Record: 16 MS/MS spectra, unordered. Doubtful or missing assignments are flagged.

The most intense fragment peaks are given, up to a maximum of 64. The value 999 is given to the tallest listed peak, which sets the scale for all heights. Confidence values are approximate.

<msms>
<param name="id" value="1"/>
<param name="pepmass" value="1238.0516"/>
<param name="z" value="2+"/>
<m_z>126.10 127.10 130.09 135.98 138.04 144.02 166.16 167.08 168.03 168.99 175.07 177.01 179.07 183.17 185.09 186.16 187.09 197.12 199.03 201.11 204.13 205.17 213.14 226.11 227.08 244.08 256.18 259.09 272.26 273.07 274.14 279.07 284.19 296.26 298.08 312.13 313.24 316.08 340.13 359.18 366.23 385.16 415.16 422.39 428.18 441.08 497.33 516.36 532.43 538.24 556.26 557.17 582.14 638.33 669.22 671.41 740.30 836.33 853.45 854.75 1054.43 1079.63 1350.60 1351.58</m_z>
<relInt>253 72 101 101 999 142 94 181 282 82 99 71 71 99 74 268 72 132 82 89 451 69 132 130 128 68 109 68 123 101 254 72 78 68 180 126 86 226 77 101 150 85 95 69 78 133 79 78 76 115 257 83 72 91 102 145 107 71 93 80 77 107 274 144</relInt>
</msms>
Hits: no reliable match
Measured neutral mass: 2474.089 Da

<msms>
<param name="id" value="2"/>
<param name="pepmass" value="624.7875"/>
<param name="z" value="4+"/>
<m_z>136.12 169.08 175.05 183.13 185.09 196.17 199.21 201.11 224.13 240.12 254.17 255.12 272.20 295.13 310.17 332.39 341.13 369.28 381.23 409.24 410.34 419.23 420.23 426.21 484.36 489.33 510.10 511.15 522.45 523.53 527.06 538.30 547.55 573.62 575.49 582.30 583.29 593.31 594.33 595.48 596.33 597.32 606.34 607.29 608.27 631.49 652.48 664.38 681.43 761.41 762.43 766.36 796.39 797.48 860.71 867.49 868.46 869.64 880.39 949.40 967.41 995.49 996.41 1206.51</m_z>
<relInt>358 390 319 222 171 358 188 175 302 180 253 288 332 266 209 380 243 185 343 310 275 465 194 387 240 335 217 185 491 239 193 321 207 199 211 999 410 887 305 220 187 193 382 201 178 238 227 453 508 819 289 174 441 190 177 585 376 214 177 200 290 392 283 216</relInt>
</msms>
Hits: no confident match
Measured neutral mass: 2495.121 Da

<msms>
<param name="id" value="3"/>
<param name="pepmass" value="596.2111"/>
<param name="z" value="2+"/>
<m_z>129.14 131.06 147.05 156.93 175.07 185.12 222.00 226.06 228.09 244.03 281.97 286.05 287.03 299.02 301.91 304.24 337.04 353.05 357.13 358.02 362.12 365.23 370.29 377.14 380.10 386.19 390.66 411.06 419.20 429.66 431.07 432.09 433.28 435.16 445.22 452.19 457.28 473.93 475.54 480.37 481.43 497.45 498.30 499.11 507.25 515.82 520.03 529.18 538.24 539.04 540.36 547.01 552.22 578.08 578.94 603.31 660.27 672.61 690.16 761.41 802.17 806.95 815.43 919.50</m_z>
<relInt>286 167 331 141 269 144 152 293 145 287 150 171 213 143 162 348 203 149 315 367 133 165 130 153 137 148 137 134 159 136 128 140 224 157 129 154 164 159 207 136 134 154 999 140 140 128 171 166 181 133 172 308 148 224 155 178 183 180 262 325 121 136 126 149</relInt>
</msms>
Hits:
* SSSAASS(ph)DDER	85%
* SSSAAS(ph)SDDER	10%
PTMs: phosphorylation on S7; Elemental formula: C40H67N14O26P; Precursor mass error: -1.0 ppm; Share of listed intensity explained: 23%; Backbone bonds with an ion: 2 of 10; Measured neutral mass: 1190.408 Da
Peak identities (best match): 147.05 is a2, 156.93 is b2-H2O or y1-H2O, 175.07 is b2 or y1, 244.03 is b3-H2O, 304.24 is y2, 386.19 is b5-H2O, 419.20 is y3, 547.01 is precursor-H3PO4(2+), 603.31 is y5-H3PO4, 690.16 is y6-H3PO4, 761.41 is y7-H3PO4, 919.50 is y9-H3PO4 or b10-H3PO4

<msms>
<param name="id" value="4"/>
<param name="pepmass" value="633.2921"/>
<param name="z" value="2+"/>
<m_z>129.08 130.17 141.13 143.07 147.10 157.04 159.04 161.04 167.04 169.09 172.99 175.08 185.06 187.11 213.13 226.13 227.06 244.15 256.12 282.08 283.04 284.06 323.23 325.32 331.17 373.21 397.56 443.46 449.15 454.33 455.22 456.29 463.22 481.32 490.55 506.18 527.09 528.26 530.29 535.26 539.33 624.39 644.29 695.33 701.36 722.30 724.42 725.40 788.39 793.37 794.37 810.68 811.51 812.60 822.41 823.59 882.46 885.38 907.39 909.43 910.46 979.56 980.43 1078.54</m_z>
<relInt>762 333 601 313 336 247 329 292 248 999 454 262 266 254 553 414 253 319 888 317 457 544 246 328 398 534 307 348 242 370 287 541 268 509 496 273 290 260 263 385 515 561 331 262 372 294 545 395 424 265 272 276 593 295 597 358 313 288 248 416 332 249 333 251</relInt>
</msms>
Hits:
* STPASPVQS(ph)PSK	98%
PTMs: phosphorylation on S9; Elemental formula: C50H85N14O22P; Precursor mass error: -0.3 ppm; Share of listed intensity explained: 30%; Backbone bonds with an ion: 7 of 11; Measured neutral mass: 1264.570 Da
Peak identities: 129.08 is y1-H2O, 147.10 is y1, 161.04 is a2, 331.17 is y3, 530.29 is y10-H2O(2+), 539.33 is y10(2+), 624.39 is precursor-H2O(2+), 724.42 is y7-H3PO4, 725.40 is y6, 811.51 is y8-H3PO4, 812.60 is y8-H3PO4 13C, 822.41 is y7, 823.59 is y7 13C, 882.46 is y9-H3PO4, 907.39 is a9, 909.43 is y8, 979.56 is y10-H3PO4, 980.43 is y9

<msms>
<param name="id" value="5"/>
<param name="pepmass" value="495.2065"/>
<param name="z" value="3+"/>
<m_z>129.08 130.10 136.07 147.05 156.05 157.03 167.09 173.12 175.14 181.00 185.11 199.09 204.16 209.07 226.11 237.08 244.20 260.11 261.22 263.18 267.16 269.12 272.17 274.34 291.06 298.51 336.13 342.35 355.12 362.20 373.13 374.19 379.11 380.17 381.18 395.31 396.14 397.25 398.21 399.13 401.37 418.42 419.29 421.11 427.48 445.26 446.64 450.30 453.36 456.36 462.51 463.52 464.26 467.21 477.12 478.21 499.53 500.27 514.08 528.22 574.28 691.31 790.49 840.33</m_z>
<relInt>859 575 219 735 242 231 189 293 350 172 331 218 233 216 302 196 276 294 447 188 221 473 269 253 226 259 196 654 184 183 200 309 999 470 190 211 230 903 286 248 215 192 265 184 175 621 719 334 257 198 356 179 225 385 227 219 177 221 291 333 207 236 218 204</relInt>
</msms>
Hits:
* HMQMS(ph)SQEALNK	65%
* HMQMSS(ph)QEALNK	35%
Measured neutral mass: 1482.598 Da
Peak identities (best match): 129.08 is y1-H2O, 147.05 is y1, 199.09 is b3(2+), 261.22 is y2, 269.12 is b2, 374.19 is y3, 395.31 is y7(2+), 397.25 is b3, 398.21 is b3 13C, 445.26 is y4, 462.51 is precursor-H3PO4(3+), 528.22 is b4, 574.28 is y5

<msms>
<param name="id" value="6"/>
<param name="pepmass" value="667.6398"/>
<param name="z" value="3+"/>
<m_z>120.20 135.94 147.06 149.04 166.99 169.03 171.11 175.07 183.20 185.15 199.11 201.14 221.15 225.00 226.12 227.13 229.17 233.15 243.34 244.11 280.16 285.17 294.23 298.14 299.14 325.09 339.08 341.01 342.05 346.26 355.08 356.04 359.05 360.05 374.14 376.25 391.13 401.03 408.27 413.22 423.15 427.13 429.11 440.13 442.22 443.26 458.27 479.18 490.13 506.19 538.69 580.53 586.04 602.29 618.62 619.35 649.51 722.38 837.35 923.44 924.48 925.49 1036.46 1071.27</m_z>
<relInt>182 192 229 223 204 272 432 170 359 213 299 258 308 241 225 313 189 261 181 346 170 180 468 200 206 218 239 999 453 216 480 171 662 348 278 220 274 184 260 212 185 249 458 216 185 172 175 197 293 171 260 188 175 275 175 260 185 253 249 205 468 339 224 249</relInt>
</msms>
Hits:
* VVQDFIDIFSDY(ph)ANFK	98%
PTMs: phosphorylation on Y12; Elemental formula: C91H130N19O30P; Precursor mass error: +0.4 ppm; Share of listed intensity explained: 22%; Backbone bonds with an ion: 10 of 15; Measured neutral mass: 1999.898 Da
Peak identities: 120.20 is immonium F, 147.06 is y1, 171.11 is a2, 199.11 is b2, 294.23 is y2, 408.27 is y3, 442.22 is b4, 479.18 is y4, 722.38 is y5, 837.35 is y6, 924.48 is y7, 925.49 is y7 13C, 1071.27 is y8

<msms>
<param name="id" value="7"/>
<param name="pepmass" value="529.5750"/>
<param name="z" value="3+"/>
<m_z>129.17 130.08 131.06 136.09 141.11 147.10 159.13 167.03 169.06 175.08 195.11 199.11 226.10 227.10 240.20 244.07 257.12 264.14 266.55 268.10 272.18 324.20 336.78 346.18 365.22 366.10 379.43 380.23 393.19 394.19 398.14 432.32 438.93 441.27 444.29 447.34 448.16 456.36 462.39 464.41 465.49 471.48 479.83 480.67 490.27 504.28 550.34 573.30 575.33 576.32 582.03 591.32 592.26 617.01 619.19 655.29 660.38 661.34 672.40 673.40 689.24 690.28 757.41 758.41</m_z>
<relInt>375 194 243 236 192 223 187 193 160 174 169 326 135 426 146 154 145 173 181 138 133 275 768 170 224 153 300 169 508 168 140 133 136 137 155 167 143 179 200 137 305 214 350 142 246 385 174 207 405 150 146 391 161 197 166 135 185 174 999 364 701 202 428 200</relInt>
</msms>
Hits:
* TPS(ph)PPEPEPAGTAQK	85%
* T(ph)PSPPEPEPAGTAQK	10%
PTMs: phosphorylation on S3; Elemental formula: C65H104N17O27P; Precursor mass error: +0.4 ppm; Share of listed intensity explained: 40%; Backbone bonds with an ion: 8 of 14; Measured neutral mass: 1585.703 Da
Peak identities (best match): 129.17 is y1-H2O, 147.10 is y1, 199.11 is b2, 257.12 is y2-H2O, 268.10 is b3-H3PO4, 336.78 is y7(2+), 346.18 is y3, 365.22 is b4-H3PO4, 447.34 is y4, 504.28 is y5, 575.33 is y6, 576.32 is y6 13C, 591.32 is b6-H3PO4, 592.26 is b6-H3PO4 13C, 672.40 is y7, 673.40 is y7 13C, 689.24 is b6, 690.28 is b6 13C

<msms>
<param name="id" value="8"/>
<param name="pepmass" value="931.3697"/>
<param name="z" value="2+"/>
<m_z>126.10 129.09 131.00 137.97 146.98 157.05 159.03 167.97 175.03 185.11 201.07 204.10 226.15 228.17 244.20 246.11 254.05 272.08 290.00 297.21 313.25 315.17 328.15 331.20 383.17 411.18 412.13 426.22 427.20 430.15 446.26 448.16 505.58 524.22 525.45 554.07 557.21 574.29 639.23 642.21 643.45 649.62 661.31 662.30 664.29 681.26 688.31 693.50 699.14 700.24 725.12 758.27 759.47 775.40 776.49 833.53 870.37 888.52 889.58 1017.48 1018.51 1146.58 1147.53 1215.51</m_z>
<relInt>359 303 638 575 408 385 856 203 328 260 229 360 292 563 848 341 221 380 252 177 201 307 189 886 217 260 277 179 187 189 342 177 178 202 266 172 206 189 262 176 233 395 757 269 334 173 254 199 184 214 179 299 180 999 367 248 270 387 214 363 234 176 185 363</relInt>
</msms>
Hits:
* SASSDTS(ph)EELNSQDSPK	75%
* SASSDT(ph)SEELNSQDSPK	15%
Measured neutral mass: 1860.725 Da
Peak identities (best match): 129.09 is y1-H2O, 131.00 is a2, 146.98 is y1, 159.03 is b2, 226.15 is y2-H2O, 228.17 is b3-H2O, 244.20 is y2, 246.11 is b3, 313.25 is y3-H2O, 315.17 is b4-H2O, 331.20 is y3, 430.15 is b5-H2O, 446.26 is y4, 448.16 is b5, 557.21 is y5-NH3, 574.29 is y5, 661.31 is y6, 662.30 is y6 13C, 688.31 is a7, 758.27 is y7-NH3, 759.47 is y7-NH3 13C, 775.40 is y7, 776.49 is y7 13C, 888.52 is y8, 889.58 is y8 13C, 1017.48 is y9, 1018.51 is y9 13C, 1146.58 is y10, 1215.51 is y11-H3PO4

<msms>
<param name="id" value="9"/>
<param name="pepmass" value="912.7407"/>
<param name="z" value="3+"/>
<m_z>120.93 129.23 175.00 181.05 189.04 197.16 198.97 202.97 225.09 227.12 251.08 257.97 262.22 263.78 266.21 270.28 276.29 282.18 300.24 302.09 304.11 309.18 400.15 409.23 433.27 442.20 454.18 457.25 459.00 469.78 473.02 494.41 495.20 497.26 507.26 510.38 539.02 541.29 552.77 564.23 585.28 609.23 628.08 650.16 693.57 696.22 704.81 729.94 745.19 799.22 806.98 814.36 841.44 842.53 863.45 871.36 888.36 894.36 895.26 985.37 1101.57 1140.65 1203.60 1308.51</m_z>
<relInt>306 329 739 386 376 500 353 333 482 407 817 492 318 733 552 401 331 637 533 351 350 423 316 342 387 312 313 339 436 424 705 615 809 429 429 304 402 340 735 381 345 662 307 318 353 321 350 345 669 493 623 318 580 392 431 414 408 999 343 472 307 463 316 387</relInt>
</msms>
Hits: unknown
Measured neutral mass: 2735.200 Da

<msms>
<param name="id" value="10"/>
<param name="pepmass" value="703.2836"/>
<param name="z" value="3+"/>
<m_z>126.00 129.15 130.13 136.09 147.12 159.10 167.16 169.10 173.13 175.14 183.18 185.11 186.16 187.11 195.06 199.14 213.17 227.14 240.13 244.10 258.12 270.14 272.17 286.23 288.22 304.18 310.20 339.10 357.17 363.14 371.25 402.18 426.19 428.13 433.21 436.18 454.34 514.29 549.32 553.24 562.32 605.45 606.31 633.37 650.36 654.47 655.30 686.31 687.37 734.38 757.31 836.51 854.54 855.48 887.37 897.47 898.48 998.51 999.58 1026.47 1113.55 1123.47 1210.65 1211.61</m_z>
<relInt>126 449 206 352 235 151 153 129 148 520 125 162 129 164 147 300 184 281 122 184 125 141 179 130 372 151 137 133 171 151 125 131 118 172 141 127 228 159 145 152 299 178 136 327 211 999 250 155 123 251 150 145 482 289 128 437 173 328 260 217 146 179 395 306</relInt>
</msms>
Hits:
* S(ph)SGQESESIPEYTAEEER	40%
* SS(ph)GQESESIPEYTAEEER	25%
* SSGQES(ph)ESIPEYTAEEER	20%
* SSGQESES(ph)IPEYTAEEER	15%
Measured neutral mass: 2106.829 Da
Peak identities (best match): 136.09 is immonium Y, 175.14 is y1, 227.14 is a2, 286.23 is y2-H2O, 304.18 is y2, 433.21 is y3, 562.32 is y4, 633.37 is y5, 734.38 is y6, 757.31 is a7, 897.47 is y7, 898.48 is y7 13C, 1026.47 is y8, 1113.55 is b11-H3PO4, 1123.47 is y9

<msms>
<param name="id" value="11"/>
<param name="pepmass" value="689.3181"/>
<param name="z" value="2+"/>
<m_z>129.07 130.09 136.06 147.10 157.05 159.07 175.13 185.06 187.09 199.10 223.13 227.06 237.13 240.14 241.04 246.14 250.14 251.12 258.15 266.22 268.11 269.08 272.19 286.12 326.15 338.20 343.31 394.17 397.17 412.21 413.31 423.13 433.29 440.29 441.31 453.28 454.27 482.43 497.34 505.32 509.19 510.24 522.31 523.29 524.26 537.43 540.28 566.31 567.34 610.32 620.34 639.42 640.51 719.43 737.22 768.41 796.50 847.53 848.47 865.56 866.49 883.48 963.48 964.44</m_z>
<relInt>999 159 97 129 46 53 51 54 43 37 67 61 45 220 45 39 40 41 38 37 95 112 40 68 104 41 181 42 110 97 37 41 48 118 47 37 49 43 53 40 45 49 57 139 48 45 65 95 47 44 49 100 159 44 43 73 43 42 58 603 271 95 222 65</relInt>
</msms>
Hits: not identified
Measured neutral mass: 1376.622 Da

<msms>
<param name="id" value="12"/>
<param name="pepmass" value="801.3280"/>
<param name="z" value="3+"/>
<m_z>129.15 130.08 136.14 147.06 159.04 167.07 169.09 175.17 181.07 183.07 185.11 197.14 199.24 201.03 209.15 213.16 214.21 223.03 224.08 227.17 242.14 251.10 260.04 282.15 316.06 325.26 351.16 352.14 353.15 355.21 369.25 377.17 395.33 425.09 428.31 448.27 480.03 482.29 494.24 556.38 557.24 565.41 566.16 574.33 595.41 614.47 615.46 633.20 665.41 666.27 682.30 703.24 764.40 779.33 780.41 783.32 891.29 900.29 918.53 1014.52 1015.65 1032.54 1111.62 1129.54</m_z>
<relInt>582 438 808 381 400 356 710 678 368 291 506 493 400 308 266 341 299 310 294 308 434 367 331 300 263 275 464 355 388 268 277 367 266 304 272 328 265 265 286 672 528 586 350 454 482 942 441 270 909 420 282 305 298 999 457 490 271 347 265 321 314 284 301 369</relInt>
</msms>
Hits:
* GSDYSWSYQTPPSS(ph)PSTTMSR	75%
* GSDYSWSYQTPPS(ph)SPSTTMSR	10%
* GSDYSWSYQT(ph)PPSSPSTTMSR	10%
Measured neutral mass: 2400.962 Da
Peak identities (best match): 136.14 is immonium Y, 159.04 is immonium W, 175.17 is y1, 260.04 is b3, 395.33 is a4, 482.29 is a5, 494.24 is y4, 595.41 is y5, 614.47 is y11(2+), 682.30 is y6, 779.33 is y7, 780.41 is y7 13C, 783.32 is b7, 918.53 is a8, 1032.54 is y10-H3PO4, 1129.54 is y19(2+)

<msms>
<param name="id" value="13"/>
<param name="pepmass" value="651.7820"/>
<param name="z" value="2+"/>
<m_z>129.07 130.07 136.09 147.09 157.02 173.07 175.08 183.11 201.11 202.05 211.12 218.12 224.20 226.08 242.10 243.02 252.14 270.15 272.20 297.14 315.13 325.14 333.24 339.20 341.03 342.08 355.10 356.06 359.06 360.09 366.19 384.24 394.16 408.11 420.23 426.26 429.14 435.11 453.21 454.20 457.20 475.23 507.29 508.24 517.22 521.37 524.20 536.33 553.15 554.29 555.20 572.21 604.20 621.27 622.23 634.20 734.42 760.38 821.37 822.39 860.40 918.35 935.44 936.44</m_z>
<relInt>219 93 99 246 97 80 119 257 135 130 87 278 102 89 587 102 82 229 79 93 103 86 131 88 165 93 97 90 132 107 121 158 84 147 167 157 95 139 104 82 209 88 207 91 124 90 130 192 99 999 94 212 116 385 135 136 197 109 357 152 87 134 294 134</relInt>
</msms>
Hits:
* SS(ph)LNSINSSDAK	55%
* S(ph)SLNSINSSDAK	45%
Measured neutral mass: 1301.549 Da
Peak identities (best match): 129.07 is y1-H2O, 147.09 is y1, 157.02 is b2-H3PO4, 201.11 is y2-NH3, 218.12 is y2, 270.15 is b3-H3PO4, 315.13 is y3-H2O, 333.24 is y3, 384.24 is b4-H3PO4, 420.23 is y4, 507.29 is y5, 508.24 is y5 13C, 621.27 is y6, 622.23 is y6 13C, 734.42 is y7, 821.37 is y8, 822.39 is y8 13C, 935.44 is y9, 936.44 is y9 13C

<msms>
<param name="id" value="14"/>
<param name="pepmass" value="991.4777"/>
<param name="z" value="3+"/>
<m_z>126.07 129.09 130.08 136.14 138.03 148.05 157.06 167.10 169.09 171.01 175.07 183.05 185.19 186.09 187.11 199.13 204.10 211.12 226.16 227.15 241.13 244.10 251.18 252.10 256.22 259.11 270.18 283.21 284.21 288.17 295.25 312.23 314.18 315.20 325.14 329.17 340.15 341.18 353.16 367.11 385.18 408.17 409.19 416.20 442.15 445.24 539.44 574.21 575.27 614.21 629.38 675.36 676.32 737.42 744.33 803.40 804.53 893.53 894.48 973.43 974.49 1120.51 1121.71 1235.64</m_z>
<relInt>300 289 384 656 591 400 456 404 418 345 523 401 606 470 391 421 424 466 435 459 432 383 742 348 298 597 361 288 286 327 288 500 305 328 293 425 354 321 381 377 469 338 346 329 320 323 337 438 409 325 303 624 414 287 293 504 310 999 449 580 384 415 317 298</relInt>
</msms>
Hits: no peptide assigned
Measured neutral mass: 2971.411 Da

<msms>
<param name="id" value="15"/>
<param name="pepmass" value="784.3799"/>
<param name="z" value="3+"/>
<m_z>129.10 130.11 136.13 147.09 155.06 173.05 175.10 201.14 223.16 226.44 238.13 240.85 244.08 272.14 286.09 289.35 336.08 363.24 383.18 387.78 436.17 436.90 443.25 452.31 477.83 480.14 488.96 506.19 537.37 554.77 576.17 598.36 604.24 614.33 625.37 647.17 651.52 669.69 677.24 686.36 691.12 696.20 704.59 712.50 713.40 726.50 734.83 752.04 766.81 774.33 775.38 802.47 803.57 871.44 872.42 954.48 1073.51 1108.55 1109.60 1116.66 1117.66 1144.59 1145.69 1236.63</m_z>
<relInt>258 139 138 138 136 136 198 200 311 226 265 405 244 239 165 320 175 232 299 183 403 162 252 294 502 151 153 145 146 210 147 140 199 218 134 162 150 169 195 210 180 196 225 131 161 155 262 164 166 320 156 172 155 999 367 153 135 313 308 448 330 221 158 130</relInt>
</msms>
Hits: no confident match
Measured neutral mass: 2350.118 Da

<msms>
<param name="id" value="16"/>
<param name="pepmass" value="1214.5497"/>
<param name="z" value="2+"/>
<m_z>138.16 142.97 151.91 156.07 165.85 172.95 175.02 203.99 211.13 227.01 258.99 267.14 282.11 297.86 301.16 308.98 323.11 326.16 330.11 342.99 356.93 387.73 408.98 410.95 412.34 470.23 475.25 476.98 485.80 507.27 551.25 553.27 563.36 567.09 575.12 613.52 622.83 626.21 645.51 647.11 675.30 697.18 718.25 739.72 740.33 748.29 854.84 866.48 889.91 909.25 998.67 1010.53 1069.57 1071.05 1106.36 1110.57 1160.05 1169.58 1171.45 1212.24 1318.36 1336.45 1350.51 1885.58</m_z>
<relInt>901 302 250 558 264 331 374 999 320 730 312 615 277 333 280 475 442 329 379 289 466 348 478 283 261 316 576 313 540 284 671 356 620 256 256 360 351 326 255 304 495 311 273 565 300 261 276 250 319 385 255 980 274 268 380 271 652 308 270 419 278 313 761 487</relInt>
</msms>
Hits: unknown
Measured neutral mass: 2427.085 Da

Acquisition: Derived from Mus musculus. Instrument: Orbitrap Fusion Lumos. Expect fragment mass errors of up to 0.5 m/z.